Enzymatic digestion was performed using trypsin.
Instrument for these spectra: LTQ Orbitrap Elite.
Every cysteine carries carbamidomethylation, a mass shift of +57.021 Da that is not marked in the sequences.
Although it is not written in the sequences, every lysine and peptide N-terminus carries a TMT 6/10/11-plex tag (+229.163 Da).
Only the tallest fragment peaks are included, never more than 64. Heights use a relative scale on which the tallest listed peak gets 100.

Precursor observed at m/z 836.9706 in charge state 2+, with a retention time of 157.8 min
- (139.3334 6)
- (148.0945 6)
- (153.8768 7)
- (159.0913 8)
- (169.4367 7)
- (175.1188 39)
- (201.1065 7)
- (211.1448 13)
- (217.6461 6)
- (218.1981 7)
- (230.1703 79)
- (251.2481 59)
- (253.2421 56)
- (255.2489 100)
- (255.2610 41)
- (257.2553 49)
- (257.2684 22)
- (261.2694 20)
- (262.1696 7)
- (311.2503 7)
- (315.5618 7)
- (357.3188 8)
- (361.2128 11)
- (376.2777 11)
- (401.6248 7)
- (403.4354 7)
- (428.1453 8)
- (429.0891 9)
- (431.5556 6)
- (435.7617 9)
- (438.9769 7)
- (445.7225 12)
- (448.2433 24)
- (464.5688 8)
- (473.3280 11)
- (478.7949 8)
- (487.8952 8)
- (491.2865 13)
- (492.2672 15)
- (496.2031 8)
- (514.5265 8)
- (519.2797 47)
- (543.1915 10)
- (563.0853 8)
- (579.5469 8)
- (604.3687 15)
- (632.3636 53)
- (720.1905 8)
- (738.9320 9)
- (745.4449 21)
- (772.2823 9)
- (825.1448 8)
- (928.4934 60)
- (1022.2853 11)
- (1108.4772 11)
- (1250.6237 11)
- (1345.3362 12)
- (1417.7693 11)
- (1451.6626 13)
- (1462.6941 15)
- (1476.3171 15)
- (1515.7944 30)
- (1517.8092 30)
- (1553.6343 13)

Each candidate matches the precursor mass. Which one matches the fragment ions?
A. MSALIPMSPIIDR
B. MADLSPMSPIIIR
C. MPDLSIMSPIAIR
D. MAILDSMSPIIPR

Answer: A
b and y ion matches: 7 for A, 2 for B, 2 for C and 2 for D.

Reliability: almost certain
Assignments:
y1 175.1188
y8 928.4934
b1 361.2128
b2 448.2433
b3 519.2797
b4 632.3636
b5 745.4449
a3 491.2865
a4 604.3687
cleaved tag 230.1703